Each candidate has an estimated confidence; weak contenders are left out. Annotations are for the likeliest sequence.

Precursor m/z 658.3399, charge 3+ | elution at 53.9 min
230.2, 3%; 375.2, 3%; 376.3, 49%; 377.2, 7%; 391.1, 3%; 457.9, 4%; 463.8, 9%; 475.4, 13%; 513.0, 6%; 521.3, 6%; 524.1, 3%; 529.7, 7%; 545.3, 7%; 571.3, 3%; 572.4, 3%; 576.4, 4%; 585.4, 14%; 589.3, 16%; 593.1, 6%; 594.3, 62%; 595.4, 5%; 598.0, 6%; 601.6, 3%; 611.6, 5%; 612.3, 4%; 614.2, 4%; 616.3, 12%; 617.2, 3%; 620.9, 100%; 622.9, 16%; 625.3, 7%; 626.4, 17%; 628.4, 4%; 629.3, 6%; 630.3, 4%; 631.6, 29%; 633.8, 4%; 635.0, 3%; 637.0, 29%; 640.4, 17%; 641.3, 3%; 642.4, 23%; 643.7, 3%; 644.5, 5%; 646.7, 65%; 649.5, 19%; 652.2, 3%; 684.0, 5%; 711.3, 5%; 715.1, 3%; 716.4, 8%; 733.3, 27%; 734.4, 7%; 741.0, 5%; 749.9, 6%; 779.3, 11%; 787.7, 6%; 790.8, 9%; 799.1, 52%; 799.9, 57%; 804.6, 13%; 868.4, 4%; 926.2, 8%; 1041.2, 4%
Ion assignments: 376.3 (y1), 377.2 (y1 isotope), 463.8 (b6++), 475.4 (y2), 521.3 (b7++), 545.3 (b3), 585.4 (b8++), 589.3 (y3), 598.0 (y9++), 616.3 (b4), 617.2 (b4 isotope), 620.9 (b9++), 628.4 (y4-H2O), 646.7 (y4), 716.4 (y5-NH3), 733.3 (y5), 734.4 (y5 isotope), 749.9 (b12++), 779.3 (b5), 799.9 (b13++), 804.6 (y6)
Candidates:
#1 [+229.1629]-N[+0.9840]SIAYM[+15.9949]DQASGNVK[+229.1629]	fairly high, 95%
Modifications: a TMT 6/10/11-plex tag on the N-terminus, deamidation on N1, oxidation on M6 and a TMT 6/10/11-plex tag on K14
Monoisotopic mass: 1971.9977 Da
Bonds covered: 11 of 13
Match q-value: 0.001
From protein: Collagen alpha-1(III) chain (COL3A1, P02461)
Protein positions: 1374-1387
Taxon: Homo sapiens

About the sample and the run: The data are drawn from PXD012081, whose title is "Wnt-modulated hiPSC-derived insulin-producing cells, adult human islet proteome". Material from Homo sapiens was analysed. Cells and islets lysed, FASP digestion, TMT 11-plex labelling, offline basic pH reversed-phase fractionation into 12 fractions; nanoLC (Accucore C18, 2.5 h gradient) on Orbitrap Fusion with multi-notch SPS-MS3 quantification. Recorded for this sample: run type: fraction series; material: hiPSC-derived pancreatic endocrine cells and adult pancreatic islets (mixed in TMT pool); extract: basic pH reversed-phase peptide fraction. Protease for the digest: trypsin. Instrument: Orbitrap Fusion, CID. Fragment m/z values are accurate only to about 0.5.